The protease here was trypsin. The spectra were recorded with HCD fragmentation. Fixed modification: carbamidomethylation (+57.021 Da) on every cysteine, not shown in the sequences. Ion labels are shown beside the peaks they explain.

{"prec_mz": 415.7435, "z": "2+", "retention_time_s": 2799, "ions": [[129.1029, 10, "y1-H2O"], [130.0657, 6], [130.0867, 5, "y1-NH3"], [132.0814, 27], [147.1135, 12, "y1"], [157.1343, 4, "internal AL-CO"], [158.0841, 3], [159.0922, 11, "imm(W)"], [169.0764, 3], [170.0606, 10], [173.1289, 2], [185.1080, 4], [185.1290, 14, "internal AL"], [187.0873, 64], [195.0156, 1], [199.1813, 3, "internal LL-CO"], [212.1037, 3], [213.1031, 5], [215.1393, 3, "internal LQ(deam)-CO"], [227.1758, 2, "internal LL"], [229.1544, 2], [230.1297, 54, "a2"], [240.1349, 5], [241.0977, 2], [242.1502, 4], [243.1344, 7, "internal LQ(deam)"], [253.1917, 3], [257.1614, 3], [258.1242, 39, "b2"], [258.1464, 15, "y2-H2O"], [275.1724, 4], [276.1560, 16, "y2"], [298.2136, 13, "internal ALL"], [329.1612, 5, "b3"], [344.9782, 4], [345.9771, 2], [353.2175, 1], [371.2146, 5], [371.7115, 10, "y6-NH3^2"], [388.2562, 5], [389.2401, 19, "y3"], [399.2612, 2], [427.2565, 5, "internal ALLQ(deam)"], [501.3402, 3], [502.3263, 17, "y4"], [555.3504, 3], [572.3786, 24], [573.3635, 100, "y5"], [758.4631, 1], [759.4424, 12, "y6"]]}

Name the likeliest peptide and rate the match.
AWALLQ(deam)K
Confidence: 0.99

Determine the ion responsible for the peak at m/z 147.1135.
The signal at m/z 147.1135 corresponds to y1, namely the last residue (K), charge 1+.

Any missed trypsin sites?
Count: 0.